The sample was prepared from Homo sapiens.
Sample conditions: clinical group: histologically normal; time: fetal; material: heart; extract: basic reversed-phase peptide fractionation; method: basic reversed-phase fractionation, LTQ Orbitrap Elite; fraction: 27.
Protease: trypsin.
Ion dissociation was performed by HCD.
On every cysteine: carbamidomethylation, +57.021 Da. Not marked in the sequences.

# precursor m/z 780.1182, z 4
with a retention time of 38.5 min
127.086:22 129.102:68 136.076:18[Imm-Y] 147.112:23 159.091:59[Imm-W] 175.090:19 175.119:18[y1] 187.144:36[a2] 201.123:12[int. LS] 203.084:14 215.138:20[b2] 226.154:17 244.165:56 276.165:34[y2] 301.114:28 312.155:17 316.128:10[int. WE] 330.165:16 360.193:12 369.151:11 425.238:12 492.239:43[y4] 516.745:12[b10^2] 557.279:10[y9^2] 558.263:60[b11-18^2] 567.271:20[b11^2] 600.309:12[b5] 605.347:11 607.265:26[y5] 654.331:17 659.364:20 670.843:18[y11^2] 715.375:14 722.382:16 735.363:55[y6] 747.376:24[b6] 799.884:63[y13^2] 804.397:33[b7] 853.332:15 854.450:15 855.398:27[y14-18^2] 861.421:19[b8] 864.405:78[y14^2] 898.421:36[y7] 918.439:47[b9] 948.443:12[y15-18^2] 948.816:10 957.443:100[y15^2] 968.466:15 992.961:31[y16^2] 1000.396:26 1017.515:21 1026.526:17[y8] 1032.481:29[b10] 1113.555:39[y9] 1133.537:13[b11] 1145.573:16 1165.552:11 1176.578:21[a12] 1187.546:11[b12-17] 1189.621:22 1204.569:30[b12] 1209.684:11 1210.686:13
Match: TIRDNFGGGNTAWEEENLSKYKDSETR
Conf.: secure
Modifications: none; Mass error: +0.1 ppm; Intensity explained: 66%; Cleavages seen: 20 of 26; Protein: Protein disulfide isomerase CRELD1 (CRELD1, Q96HD1); Species: Homo sapiens; Order not fixed by the main ion series: T1-I2, R3-N5, N17-L18, S24-E25